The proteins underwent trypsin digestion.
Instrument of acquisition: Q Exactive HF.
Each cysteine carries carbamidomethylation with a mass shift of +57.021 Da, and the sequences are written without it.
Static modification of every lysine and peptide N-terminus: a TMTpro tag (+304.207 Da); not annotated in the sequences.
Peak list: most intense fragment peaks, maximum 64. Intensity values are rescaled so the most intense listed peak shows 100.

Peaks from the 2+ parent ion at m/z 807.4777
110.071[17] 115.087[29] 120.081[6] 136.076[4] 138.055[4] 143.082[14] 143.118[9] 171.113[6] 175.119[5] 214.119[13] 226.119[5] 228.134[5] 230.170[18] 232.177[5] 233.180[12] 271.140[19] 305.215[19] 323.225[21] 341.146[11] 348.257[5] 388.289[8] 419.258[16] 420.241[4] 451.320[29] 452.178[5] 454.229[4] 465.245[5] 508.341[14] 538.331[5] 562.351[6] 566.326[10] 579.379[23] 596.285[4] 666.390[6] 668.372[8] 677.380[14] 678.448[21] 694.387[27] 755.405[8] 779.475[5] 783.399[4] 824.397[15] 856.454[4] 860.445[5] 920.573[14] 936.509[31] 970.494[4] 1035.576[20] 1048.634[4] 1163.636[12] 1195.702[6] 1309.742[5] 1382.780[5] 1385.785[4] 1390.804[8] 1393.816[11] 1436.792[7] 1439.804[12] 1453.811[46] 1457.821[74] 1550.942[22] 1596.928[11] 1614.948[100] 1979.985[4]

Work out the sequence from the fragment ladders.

The precursor ion (m/z 807.4777, charge 2+) has a neutral mass of 1612.941 Da.

y ions: C-terminus first, starting mass water plus a proton (19.018):
y1 451.320: +432.302 = K(+304.21)
y2 579.379: +128.059 = Q
y3 678.448: +99.069 = V
y5 920.573: +242.125 = a mass that would fit E + L/I
y6 1048.634: +128.061 = Q
y7 1195.702: +147.068 = F
From the final y ion to the whole peptide (MH+): 418.25 = N with the terminal +304.21

b-ion ladder, read starting at the N-terminus, from a single proton (1.007):
b1 419.258: +418.251 = N with the terminal +304.21
b2 566.326: +147.068 = F
b3 694.387: +128.061 = Q
b5 936.509: +242.122 = a mass that would fit E + L/I
b6 1035.576: +99.067 = V
b7 1163.636: +128.060 = Q
Gap from the last b ion to MH+ - H2O: 432.30 = K(+304.21)

The steps fix NFQ[242.122 Da]VQK, where a mass stands for residues that they leave open.

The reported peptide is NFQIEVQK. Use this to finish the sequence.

242.122: IE, 242.127 by calculation
Its calculated mass is 1612.943 Da, and the precursor gives 1612.941.

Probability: 0.99
What each peak is: {"immonium F": 120.081, "cleaved tag": 305.215, "b1+": 419.258, "y1+": 451.320, "a2+": 538.331, "y2-NH3+": 562.351, "b2+": 566.326, "y2+": 579.379, "a3+": 666.390, "y3+": 678.448, "b3+": 694.387, "y5+": 920.573, "b5+": 936.509, "b6+": 1035.576, "y6+": 1048.634, "b7+": 1163.636, "y7+": 1195.702}